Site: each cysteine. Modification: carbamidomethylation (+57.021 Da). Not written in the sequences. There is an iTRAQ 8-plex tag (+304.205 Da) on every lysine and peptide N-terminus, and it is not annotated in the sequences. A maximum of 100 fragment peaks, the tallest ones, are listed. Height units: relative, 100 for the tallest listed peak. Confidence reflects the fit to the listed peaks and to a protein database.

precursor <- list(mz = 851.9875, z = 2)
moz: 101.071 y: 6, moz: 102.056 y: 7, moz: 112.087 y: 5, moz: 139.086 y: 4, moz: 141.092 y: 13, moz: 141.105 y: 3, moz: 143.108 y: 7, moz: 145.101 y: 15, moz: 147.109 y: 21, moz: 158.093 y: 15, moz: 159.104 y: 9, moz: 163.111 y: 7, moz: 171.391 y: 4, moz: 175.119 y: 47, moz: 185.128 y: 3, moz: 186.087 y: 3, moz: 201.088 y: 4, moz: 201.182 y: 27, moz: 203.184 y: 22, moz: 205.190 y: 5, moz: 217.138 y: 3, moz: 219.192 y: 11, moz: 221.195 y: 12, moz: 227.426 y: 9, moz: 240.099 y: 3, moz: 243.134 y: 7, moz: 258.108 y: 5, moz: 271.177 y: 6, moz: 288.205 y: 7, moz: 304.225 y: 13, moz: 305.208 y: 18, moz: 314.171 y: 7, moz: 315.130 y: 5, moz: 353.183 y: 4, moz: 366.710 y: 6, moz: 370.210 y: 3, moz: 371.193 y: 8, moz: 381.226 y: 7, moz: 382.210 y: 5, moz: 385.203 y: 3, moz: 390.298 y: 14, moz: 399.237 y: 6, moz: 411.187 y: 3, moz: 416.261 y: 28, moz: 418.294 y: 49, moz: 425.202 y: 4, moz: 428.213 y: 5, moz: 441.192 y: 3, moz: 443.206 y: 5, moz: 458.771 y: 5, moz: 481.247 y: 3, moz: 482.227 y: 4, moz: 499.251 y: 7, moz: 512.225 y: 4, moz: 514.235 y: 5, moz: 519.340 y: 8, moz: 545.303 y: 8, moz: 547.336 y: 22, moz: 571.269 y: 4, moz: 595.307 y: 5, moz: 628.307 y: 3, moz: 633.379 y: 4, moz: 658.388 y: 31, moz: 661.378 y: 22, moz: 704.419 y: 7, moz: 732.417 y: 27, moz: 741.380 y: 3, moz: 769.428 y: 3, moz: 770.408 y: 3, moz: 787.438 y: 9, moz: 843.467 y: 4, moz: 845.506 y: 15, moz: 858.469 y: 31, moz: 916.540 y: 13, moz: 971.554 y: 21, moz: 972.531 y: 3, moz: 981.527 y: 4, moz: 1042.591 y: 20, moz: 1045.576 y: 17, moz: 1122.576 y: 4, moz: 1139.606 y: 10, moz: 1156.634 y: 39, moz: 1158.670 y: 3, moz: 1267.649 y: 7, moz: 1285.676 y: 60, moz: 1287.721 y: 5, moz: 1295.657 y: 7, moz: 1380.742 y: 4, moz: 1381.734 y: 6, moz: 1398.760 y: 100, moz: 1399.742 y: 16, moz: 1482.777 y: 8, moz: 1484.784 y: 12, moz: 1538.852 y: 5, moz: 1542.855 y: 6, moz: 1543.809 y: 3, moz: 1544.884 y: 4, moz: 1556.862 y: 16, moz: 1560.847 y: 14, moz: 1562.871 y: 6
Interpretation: LENALAELEQLR 0.99
Modifications: only the fixed ones
Calculated monoisotopic mass: 1701.9568 Da
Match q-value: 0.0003
Precursor neutral mass: 1701.960 Da
Residues whose order the peaks leave open: none
Fragment assignments: 175.119 -> y(1), 288.205 -> y(2), 416.261 -> y(3), 545.303 -> y(4), 658.388 -> y(5), 787.438 -> y(6), 858.469 -> y(7), 971.554 -> y(8), 1042.591 -> y(9), 1156.634 -> y(10), 1285.676 -> y(11), 418.294 -> b(1), 547.336 -> b(2), 661.378 -> b(3), 732.417 -> b(4), 845.506 -> b(5), 916.540 -> b(6), 1045.576 -> b(7), 1158.670 -> b(8), 1287.721 -> b(9), 158.093 -> y(1)-NH3, 271.177 -> y(2)-NH3, 399.237 -> y(3)-NH3, 769.428 -> y(6)-H2O, 770.408 -> y(6)-NH3, 1139.606 -> y(10)-NH3, 1267.649 -> y(11)-H2O, 1398.760 -> b(10)-NH3, 390.298 -> a(1), 519.340 -> a(2), 633.379 -> a(3), 843.467 -> p-NH3++, 185.128 -> AL internal, 186.087 -> NA internal, 201.088 -> AE internal, 240.099 -> EQ-H2O internal, 243.134 -> EL internal, 258.108 -> EQ internal, 314.171 -> LAE internal, 315.130 -> ENA internal, 353.183 -> LEQ-H2O internal, 370.210 -> NALA internal, 371.193 -> LEQ internal, 428.213 -> ENAL internal, 101.071 -> Imm-Q, 102.056 -> Imm-E, 112.087 -> Imm-R-NH3

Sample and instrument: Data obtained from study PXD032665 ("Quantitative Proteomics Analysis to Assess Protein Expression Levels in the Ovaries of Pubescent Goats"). The biological material was derived from Capra hircus. Sample details: strain: Anhui white goat; material: ovary; itraq mix: prepubertal and pubertal ovaries. The digest was prepared with trypsin. Spectra from Q Exactive HF.